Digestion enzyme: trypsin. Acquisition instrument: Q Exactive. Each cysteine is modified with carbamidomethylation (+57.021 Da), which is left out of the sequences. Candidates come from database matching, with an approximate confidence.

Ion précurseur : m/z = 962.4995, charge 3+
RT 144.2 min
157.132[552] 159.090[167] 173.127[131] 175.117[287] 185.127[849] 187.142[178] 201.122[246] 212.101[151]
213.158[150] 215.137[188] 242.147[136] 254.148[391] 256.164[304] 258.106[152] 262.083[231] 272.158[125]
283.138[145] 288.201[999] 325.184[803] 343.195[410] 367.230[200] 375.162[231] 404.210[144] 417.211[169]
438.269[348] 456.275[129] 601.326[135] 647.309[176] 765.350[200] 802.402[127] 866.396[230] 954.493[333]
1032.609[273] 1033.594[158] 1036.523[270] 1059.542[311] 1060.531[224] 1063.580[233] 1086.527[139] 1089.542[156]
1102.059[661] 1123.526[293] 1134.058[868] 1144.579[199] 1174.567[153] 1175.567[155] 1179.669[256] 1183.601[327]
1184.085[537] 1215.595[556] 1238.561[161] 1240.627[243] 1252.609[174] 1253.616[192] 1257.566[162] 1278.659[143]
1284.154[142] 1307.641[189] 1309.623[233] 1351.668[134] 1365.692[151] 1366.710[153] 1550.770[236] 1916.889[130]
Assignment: no confident match